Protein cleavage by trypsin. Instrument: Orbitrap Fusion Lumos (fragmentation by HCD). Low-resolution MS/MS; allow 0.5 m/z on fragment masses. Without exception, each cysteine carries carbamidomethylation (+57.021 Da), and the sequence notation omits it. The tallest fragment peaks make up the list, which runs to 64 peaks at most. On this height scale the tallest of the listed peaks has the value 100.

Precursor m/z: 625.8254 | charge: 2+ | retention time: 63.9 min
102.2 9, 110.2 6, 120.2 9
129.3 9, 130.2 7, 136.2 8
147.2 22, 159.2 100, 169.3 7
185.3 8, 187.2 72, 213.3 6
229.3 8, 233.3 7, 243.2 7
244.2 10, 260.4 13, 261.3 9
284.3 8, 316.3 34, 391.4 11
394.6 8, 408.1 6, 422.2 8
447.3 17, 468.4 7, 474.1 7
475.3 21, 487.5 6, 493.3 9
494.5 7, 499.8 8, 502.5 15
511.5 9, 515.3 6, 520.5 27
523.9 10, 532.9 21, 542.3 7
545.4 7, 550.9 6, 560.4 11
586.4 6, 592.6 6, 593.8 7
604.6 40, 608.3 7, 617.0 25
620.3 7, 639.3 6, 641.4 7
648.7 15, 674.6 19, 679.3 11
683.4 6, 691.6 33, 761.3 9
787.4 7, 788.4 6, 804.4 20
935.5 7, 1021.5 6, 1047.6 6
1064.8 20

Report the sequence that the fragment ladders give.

The precursor is at m/z 625.8254, its charge is 2+, and its neutral mass is 1249.636 Da.

y ions read from the C-terminal end; the starting point is water plus a proton (19.018):
y1 147.2: +128.2 = K/Q
y2 260.4: +113.2 = L/I
y3 391.4: +131.0 = M
y4 520.5: +129.1 = E
y ion 691.6: +171.1 = a gap consistent with G + N
y ion 1064.8: +373.2 = a gap, not read here
Final y -> MH+: 185.8 = a gap consistent with W, or A + D, or E + G, or S + V

Stepping through the b ions from the N-terminus, beginning from a proton (1.007):
b ion 187.2: +186.2 = a gap consistent with W, or A + D, or E + G, or S + V
b ion 316.3: +129.1 = E
b ion 447.3: +131.0 = M
b ion 560.4: +113.1 = L/I

From these steps alone: [186.2 Da]EML[171.1 Da]EML(K/Q). Mass does not tell L from I, so L stands for either.

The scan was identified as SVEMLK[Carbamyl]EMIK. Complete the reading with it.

Gap 186.2 -> SV (186.100)
Gap 171.1 -> K[Carbamyl] (171.101)
The whole peptide comes to 1249.641 Da, against 1249.636 measured.

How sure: 90%
Annotated peaks: 129.3 = y_1-H2O | 147.2 = y_1 | 159.2 = a_2 | 169.3 = b_2-H2O | 187.2 = b_2 | 243.2 = y_2-NH3 | 260.4 = y_2 | 316.3 = b_3 | 391.4 = y_3 | 447.3 = b_4 | 468.4 = y_7++ | 520.5 = y_4 | 523.9 = y_8-H2O++ | 532.9 = y_8++ | 560.4 = b_5 | 617.0 = parent-H2O++ | 691.6 = y_5 | 1047.6 = y_8-NH3 | 1064.8 = y_8